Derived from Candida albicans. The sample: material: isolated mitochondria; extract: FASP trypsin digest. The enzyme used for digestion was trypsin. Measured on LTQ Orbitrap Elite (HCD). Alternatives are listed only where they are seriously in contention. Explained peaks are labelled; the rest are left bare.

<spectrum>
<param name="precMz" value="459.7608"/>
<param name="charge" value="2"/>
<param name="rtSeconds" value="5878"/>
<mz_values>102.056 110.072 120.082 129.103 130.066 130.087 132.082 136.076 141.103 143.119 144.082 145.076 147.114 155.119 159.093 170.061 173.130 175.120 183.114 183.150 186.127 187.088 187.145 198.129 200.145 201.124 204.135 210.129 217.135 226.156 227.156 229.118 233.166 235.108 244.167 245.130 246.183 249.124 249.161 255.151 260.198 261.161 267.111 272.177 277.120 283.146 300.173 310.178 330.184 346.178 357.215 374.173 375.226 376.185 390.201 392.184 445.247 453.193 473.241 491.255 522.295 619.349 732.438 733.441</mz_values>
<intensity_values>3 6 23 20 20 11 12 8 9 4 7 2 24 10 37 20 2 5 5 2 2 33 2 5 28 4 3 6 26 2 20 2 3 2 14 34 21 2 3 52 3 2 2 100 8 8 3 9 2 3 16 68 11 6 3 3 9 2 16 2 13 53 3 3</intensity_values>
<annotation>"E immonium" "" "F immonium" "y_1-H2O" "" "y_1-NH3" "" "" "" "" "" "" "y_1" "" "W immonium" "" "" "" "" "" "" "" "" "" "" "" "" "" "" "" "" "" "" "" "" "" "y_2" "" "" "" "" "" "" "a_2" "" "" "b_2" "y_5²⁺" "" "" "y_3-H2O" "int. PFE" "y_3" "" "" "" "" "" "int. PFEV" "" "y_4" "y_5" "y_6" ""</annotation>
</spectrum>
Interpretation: WIPFEVK (prob. 99%)
Modifications: none; Formula: C47H67N9O10; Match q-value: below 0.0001; Source protein: Dolichyl-diphosphooligosaccharide--protein glycosyltransferase subunit WBP1 (WBP1, A0A1D8PF22); Protein positions: 304-310